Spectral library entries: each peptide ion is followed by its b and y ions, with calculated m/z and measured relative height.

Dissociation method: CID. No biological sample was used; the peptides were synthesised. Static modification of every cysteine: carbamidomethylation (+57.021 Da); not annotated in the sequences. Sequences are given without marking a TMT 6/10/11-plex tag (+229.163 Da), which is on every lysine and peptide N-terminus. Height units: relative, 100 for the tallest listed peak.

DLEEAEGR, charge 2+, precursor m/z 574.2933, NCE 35
175.119 4 y1
232.140 66 y2
345.197 32 b1
345.656 3 y6(2+)
361.183 2 y3
432.220 44 y4
458.281 12 b2
561.263 27 y5
587.324 35 b3
690.305 9 y6
716.366 61 b4
787.404 34 b5
803.389 32 y7
916.446 100 b6
973.468 17 b7

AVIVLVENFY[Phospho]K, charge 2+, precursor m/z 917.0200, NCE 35
301.207 21 b1
376.276 36 y1
400.276 52 b2
505.233 2 y5(2+)
513.360 70 b3
611.310 7 y7(2+)
612.428 89 b4
619.305 27 y2
660.844 3 y8(2+)
717.386 6 y9(2+)
725.512 100 b5
766.374 36 y3
824.581 77 b6
880.417 75 y4
953.623 45 b7
1009.459 26 y5
1067.666 15 b8
1108.528 65 y6
1214.735 16 b9
1221.612 68 y7
1320.680 45 y8
1433.764 31 y9
1457.764 10 b10
1532.833 12 y10

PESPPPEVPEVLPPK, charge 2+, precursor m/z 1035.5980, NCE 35
376.276 32 y1
456.266 13 b2
473.328 12 y2
543.298 27 b3
570.381 93 y3
640.350 2 b4
683.465 14 y4
715.926 3 y11(2+)
737.403 1 b5
764.453 19 y12(2+)
782.534 3 y5
963.498 15 b7
1008.629 27 y7
1062.567 40 b8
1107.698 5 y8
1288.662 7 b10
1333.793 4 y10
1387.731 19 b11
1430.846 9 y11
1500.815 100 b12
1527.898 33 y12
1597.867 1 b13
1614.930 7 y13

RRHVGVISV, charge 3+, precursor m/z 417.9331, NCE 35
205.118 18 y2
271.690 1 b2(2+)
318.202 1 y3
340.219 12 b3(2+)
355.713 3 y7(2+)
386.271 3 b1
389.754 6 b4(2+)
467.798 25 b6(2+)
474.292 2 y5
524.341 100 b7(2+)
567.857 55 b8(2+)

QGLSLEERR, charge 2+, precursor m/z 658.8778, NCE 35
331.220 23 y2
358.229 10 b1
415.250 4 b2
451.756 5 y7(2+)
460.263 24 y3
480.267 1 y8(2+)
528.334 11 b3
571.822 29 b8(2+)
589.305 2 y4
615.366 16 b4
702.389 2 y5
728.450 7 b5
789.421 5 y6
857.493 47 b6
902.505 2 y7
959.527 7 y8
986.536 53 b7
1142.637 100 b8

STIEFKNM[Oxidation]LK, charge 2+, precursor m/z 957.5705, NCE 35
317.202 6 b1
376.276 66 y1
418.250 14 b2
489.360 19 y2
531.334 30 b3
554.352 4 y5(2+)
627.886 24 y6(2+)
636.395 9 y3
639.877 5 b7(2+)
660.377 100 b4
692.407 14 y7(2+)
713.394 9 b8(2+)
748.949 6 y8(2+)
750.438 28 y4
769.936 22 b9(2+)
799.473 16 y9(2+)
807.445 17 b5
1107.696 29 y5
1164.703 42 b6
1254.764 49 y6
1278.746 20 b7
1383.807 32 y7
1425.781 10 b8
1496.891 4 y8
1538.865 19 b9
1597.939 4 y9

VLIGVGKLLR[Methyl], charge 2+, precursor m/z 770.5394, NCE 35
302.219 8 y2
329.239 57 b1
415.303 9 y3
442.323 73 b2
464.829 4 y6(2+)
493.340 7 y7(2+)
549.882 8 y8(2+)
555.407 50 b3
563.392 16 b7(2+)
606.424 28 y9(2+)
612.428 40 b4
619.934 34 b8(2+)
676.476 55 b9(2+)
711.497 35 b5
829.582 32 y5
928.651 13 y6
985.672 100 y7
1098.756 60 y8
1125.776 14 b7
1211.840 68 y9
1238.860 15 b8
1351.944 31 b9